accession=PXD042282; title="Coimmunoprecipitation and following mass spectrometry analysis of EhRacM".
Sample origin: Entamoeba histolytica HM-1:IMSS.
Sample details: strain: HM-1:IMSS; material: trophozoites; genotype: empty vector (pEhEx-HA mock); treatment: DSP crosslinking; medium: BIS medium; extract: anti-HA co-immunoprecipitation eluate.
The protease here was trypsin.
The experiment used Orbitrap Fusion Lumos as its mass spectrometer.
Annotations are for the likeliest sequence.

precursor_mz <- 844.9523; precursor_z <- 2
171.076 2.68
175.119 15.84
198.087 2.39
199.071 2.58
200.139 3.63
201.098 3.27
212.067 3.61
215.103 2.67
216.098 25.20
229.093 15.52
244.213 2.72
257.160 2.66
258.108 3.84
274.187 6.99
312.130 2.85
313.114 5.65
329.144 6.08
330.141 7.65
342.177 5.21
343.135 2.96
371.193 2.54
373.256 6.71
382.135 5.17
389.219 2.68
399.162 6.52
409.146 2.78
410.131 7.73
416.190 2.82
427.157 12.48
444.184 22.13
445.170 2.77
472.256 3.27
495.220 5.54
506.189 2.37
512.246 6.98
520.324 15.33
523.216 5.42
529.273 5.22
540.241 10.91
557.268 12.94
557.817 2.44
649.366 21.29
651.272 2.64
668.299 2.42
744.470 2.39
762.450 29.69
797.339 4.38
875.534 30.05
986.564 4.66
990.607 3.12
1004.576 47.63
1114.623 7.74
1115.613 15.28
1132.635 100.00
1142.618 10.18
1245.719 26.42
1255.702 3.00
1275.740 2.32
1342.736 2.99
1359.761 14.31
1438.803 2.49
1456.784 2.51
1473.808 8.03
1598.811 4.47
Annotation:
175.119  y1
274.187  y2
373.256  y3
520.324  y4
649.366  y5
762.450  y6
875.534  y7
1004.576  y8
1132.635  y9
1245.719  y10
1359.761  y11
1473.808  y12
216.098  b2
330.141  b3
444.184  b4
557.268  b5
257.160  y2-NH3
986.564  y8-H2O
1114.623  y9-H2O
1115.613  y9-NH3
557.817  y9-H2O++
1342.736  y11-NH3
1456.784  y12-NH3
198.087  b2-H2O
199.071  b2-NH3
312.130  b3-H2O
313.114  b3-NH3
427.157  b4-NH3
540.241  b5-NH3
668.299  b6-NH3
797.339  b7-NH3
416.190  a4
529.273  a5
201.098  internal NN-CO
229.093  internal NN
258.108  internal QE
342.177  internal NNI
343.135  internal NNN
371.193  internal IQE
Rank 1: TNNNIQEIIEFVVR
Conf.: confident, 99%
Alternatives: n/a
Elemental formula: C74H121N21O24; Calculated monoisotopic mass: 1687.8893 Da; Mass error: +0.4 ppm; Share of listed intensity explained: 83%; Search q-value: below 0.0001; Protein match: Rab family GTPase (EHI_024680, A0A8U0WPH8); Position in protein: 153-166; Neutral mass: 1687.890 Da